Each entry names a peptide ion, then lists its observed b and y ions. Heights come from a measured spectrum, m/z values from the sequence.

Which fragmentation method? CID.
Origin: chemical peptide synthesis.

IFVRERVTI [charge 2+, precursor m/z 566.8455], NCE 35
<pre>
(510.303, 100) y8^2
(401.240, 7) b6^2
(488.319, 7) y4
(233.150, 6) y2
(617.362, 4) y5
(645.372, 4) b5
(501.298, 3) b8^2
(436.769, 3) y7^2
(261.160, 2) b2
(516.329, 2) b4
(450.774, 2) b7^2
(387.235, 1) y6^2
(872.531, 1) y7
(332.218, 1) y3
(801.473, 1) b6
(900.541, 1) b7
(1001.589, 1) b8
(1019.600, 1) y8
(773.463, 1) y6
(360.228, 1) b3
(244.663, 1) y4^2
(323.190, 1) b5^2
</pre>

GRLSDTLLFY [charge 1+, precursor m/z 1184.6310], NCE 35
<pre>
(529.273, 100) b5
(1003.557, 46) b9
(856.489, 20) b8
(743.405, 7) b7
(630.321, 6) b6
(414.246, 4) b4
(1127.609, 1) y9
(771.392, 1) y6
(555.318, 1) y4
(971.508, 1) y8
(442.234, 1) y3
(656.365, 1) y5
(858.424, 1) y7
(329.150, 1) y2
</pre>

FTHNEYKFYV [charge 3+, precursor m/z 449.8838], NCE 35
<pre>
(615.783, 100) b9^2
(600.788, 33) y9^2
(428.218, 14) y3
(556.313, 10) y4
(550.264, 10) y8^2
(534.251, 8) b8^2
(719.376, 8) y5
(396.669, 6) b6^2
(315.138, 6) b5^2
(792.331, 4) b6
(386.182, 4) b3
(629.268, 3) b5
(281.150, 3) y2
(250.616, 2) b4^2
(500.225, 2) b4
(920.426, 2) b7
(249.123, 2) b2
(460.717, 2) b7^2
(360.192, 2) y5^2
(424.713, 1) y6^2
(848.419, 1) y6
(1067.495, 1) b8
(962.462, 1) y7
(193.595, 1) b3^2
</pre>

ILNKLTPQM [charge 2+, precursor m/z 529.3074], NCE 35
<pre>
(375.170, 100) y3
(683.445, 92) b6
(454.782, 74) b8^2
(831.439, 45) y7
(476.217, 23) y4
(582.397, 15) b5
(227.175, 14) b2
(908.556, 12) b8
(472.765, 12) y8^2
(469.313, 11) b4
(390.753, 7) b7^2
(944.523, 6) y8
(780.498, 5) b7
(717.396, 5) y6
(416.223, 4) y7^2
(589.301, 4) y5
(278.117, 4) y2
(341.218, 2) b3
(359.202, 1) y6^2
(342.226, 1) b6^2
(235.160, 1) b4^2
(150.058, 1) y1
</pre>

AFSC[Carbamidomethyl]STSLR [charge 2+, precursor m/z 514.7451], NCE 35
<pre>
(810.377, 100) y7
(405.692, 37) y7^2
(219.113, 23) b2
(563.315, 21) y5
(723.345, 18) y6
(375.235, 13) y3
(479.227, 12) y8^2
(854.371, 12) b8
(175.119, 10) y1
(476.283, 9) y4
(466.175, 7) b4
(306.145, 7) b3
(654.255, 6) b6
(288.203, 4) y2
(553.208, 3) b5
(741.287, 2) b7
(362.176, 1) y6^2
(282.161, 1) y5^2
</pre>

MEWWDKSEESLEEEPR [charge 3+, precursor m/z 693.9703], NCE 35
<pre>
(659.299, 100) y5
(910.410, 99) y14^2
(530.257, 56) y4
(775.827, 45) b12^2
(817.371, 30) y13^2
(654.764, 27) b10^2
(904.870, 23) b14^2
(840.348, 23) b13^2
(272.172, 22) y2
(711.306, 21) b11^2
(401.214, 20) y3
(772.384, 18) y6
(859.416, 16) y7
(876.371, 14) b6
(430.211, 13) y7^2
(724.331, 13) y12^2
(261.090, 12) b2
(611.248, 12) b9^2
(633.249, 10) b4
(963.403, 9) b7
(974.932, 8) y15^2
(447.170, 8) b3
(602.770, 8) y10^2
(1221.488, 7) b9
(1308.520, 7) b10
(748.276, 6) b5
(1092.446, 6) b8
(988.458, 5) y8
(386.695, 5) y6^2
(1421.604, 4) b11
(494.733, 4) y8^2
(482.205, 3) b7^2
(559.254, 3) y9^2
(330.153, 3) y5^2
(953.396, 2) b15^2
(438.689, 1) b6^2
(1117.501, 1) y9
(1204.533, 1) y10
(1550.647, 1) b12
(201.111, 1) y3^2
(1679.689, 1) b13
</pre>

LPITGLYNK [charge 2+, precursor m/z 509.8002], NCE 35
<pre>
(453.258, 100) y8^2
(695.372, 35) y6
(808.456, 31) y7
(594.325, 19) y5
(905.509, 12) y8
(211.144, 10) b2
(595.381, 7) b6
(425.276, 6) b4
(324.228, 5) b3
(404.732, 5) y7^2
(424.219, 4) y3
(482.297, 3) b5
(537.303, 2) y4
(758.445, 2) b7
(872.488, 2) b8
(261.156, 1) y2
(147.113, 1) y1
(348.190, 1) y6^2
</pre>

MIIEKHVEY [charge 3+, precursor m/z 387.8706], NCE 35
<pre>
(515.782, 100) y8^2
(459.240, 80) y7^2
(245.132, 11) b2
(182.081, 6) y1
(490.765, 5) b8^2
(376.710, 5) b6^2
(338.177, 4) y5^2
(804.389, 2) y6
(675.346, 2) y5
(402.698, 1) y6^2
(426.244, 1) b7^2
(311.124, 1) y2
(487.258, 1) b4
(410.192, 1) y3
(358.216, 1) b3
(547.251, 1) y4
(274.129, 1) y4^2
(917.473, 1) y7
(752.412, 1) b6
(851.481, 1) b7
(615.353, 1) b5
</pre>

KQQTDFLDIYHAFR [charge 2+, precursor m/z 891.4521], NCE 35
<pre>
(806.431, 100) y6
(1181.610, 80) y9
(921.458, 57) y7
(693.347, 55) y5
(976.473, 47) b8
(827.405, 41) y13^2
(1034.542, 35) y8
(861.446, 33) b7
(1397.685, 33) y11
(530.283, 28) y4
(1296.637, 27) y10
(1525.743, 26) y12
(601.294, 26) b5
(1089.557, 19) b9
(1252.621, 16) b10
(393.224, 15) y3
(1389.680, 13) b11
(748.362, 10) b6
(763.375, 8) y12^2
(1607.785, 7) b13
(322.187, 7) y2
(1460.717, 6) b12
(591.309, 5) y9^2
(730.862, 4) b12^2
(486.267, 3) b4
(699.346, 3) y11^2
(804.396, 3) b13^2
(695.344, 2) b11^2
(1653.802, 2) y13
(385.219, 2) b3
(257.161, 1) b2
(545.282, 1) b9^2
(431.227, 1) b7^2
(461.233, 1) y7^2
</pre>

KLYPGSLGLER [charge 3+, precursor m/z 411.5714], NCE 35
<pre>
(474.267, 100) y4
(380.224, 43) b7^2
(646.356, 22) b6
(465.276, 22) b9^2
(304.162, 20) y2
(366.206, 19) y7^2
(417.246, 18) y3
(294.179, 16) y5^2
(405.250, 12) b3
(237.637, 11) y4^2
(759.440, 9) b7
(323.682, 6) b6^2
(337.695, 4) y6^2
(529.798, 4) b10^2
(175.119, 4) y1
(496.264, 4) y9^2
(502.302, 3) b4
(587.351, 3) y5
(209.126, 3) y3^2
(559.324, 3) b5
(242.186, 3) b2
(816.461, 2) b8
(251.655, 2) b4^2
(280.166, 1) b5^2
(674.383, 1) y6
(731.405, 1) y7
(203.128, 1) b3^2
(929.545, 1) b9
(152.584, 1) y2^2
</pre>

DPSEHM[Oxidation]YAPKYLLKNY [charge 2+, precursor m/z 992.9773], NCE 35
<pre>
(935.464, 100) y15^2
(845.419, 10) b14^2
(1038.598, 8) y8
(947.356, 8) b8
(886.937, 8) y14^2
(813.451, 6) y6
(778.900, 5) y12^2
(1109.635, 3) y9
(424.219, 2) y3
(1272.699, 2) y10
(781.371, 2) b13^2
(843.421, 2) y13^2
(876.319, 2) b7
(1561.736, 2) b13
(1448.651, 2) b12
(902.440, 2) b15^2
(537.303, 2) y4
(1419.734, 1) y11
(650.387, 1) y5
(713.256, 1) b6
(566.221, 1) b5
(1172.504, 1) b10
(724.829, 1) b12^2
(710.371, 1) y11^2
(1556.793, 1) y12
(941.545, 1) y7
(1335.567, 1) b11
(668.287, 1) b11^2
(296.124, 1) y2
(1044.409, 1) b9
(429.162, 1) b4
(474.182, 1) b8^2
(555.321, 1) y9^2
(522.708, 1) b9^2
(586.756, 1) b10^2
(1689.830, 1) b14
(1685.836, 1) y13
(1772.868, 1) y14
(300.119, 1) b3
</pre>

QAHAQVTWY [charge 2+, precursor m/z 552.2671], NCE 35
<pre>
(461.730, 100) b8^2
(736.374, 71) b7
(452.719, 64) y7^2
(922.453, 57) b8
(368.160, 54) y2
(635.326, 45) b6
(469.208, 26) y3
(182.081, 22) y1
(536.258, 11) b5
(904.431, 7) y7
(568.277, 5) y4
(696.335, 3) y5
(408.199, 3) b4
(337.162, 2) b3
(488.238, 1) y8^2
(200.103, 1) b2
(767.372, 1) y6
(975.468, 1) y8
(318.167, 1) b6^2
</pre>

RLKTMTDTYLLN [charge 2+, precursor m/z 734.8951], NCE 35
<pre>
(668.868, 100) b11^2
(612.326, 93) b10^2
(846.450, 57) b7
(1223.645, 47) b10
(1110.561, 30) b9
(630.376, 14) b5
(623.340, 12) y5
(947.498, 12) b8
(555.784, 11) b9^2
(398.287, 10) b3
(499.335, 9) b4
(246.145, 7) y2
(522.292, 7) y4
(270.192, 6) b2
(600.302, 5) y10^2
(359.229, 5) y3
(1336.729, 4) b11
(423.729, 4) b7^2
(474.253, 4) b8^2
(839.415, 3) y7
(1199.598, 1) y10
(1071.503, 1) y9
(970.455, 1) y8
(366.215, 1) b6^2
</pre>

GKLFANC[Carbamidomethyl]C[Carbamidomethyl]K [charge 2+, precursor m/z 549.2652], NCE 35
<pre>
(799.323, 100) y6
(912.407, 82) y7
(652.254, 56) y5
(581.217, 29) y4
(186.124, 24) b2
(517.313, 23) b5
(299.208, 21) b3
(446.276, 18) b4
(467.174, 12) y3
(951.418, 8) b8
(520.754, 6) y8^2
(307.143, 6) y2
(456.707, 4) y7^2
(791.387, 3) b7
(631.356, 2) b6
(476.212, 1) b8^2
(316.182, 1) b6^2
(396.197, 1) b7^2
(400.165, 1) y6^2
(326.631, 1) y5^2
(259.160, 1) b5^2
</pre>